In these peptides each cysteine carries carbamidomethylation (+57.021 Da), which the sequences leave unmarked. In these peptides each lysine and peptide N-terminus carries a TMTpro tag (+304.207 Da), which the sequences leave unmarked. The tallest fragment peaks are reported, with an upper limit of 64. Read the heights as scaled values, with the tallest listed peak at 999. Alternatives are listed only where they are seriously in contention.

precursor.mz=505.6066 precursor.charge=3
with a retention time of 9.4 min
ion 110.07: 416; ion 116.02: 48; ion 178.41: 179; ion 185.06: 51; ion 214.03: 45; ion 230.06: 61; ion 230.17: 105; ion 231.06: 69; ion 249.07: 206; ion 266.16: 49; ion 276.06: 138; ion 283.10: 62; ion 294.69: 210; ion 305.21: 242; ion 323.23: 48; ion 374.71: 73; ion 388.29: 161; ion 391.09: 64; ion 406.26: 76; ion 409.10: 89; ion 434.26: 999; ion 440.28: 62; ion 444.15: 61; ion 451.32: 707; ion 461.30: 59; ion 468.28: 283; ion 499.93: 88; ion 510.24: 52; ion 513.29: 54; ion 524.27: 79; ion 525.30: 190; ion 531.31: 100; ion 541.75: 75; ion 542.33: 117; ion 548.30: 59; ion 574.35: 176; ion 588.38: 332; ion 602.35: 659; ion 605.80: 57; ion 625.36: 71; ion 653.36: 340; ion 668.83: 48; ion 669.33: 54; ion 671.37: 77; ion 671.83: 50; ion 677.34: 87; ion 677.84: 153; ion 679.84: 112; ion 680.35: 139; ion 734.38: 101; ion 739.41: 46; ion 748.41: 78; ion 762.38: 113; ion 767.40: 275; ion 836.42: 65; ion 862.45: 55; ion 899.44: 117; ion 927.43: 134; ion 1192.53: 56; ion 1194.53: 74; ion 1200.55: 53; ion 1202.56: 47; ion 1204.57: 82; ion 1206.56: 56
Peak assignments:
| m/z | ion |
|---|---|
| 451.32 | y1 |
| 110.07 | imm(H) |
| 653.36 | b3 |
| 588.38 | y2 |
| 468.28 | b1 |
| 767.40 | b4 |
| 305.21 | tag ion |
| 294.69 | y2^2 |
| 525.30 | b2 |
| 927.43 | b5 |
| 899.44 | a5 |
| 499.93 | prec-NH3^3 |
| 524.27 | y6^2 |
| 748.41 | y3 |
| 374.71 | y3^2 |
| 625.36 | a3 |
| 440.28 | a1 |
| 862.45 | y4 |
| 739.41 | a4 |
Assignment: YGQNCHK
How sure: 99%
Other candidates: none found
Modified residues: only the fixed ones
Molecular formula: C53[13C]14H105N15[15N]4O18S
Error: +1.5 ppm
Explained intensity: 42%
Precursor neutral mass: 1513.798 Da

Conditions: Taxon: Homo sapiens. Recorded for this sample: strain: HCT116; material: cell lysate; extract: soluble fraction after 48-58 °C heat gradient; multiplexed treatments: water control, O-acetyl-ADP-ribose, ADP-ribose, nicotinamide, NAD, AMP (1 mM each). Protein digestion was performed with trypsin. MS2 spectra: HCD, acquired on Orbitrap Fusion Lumos.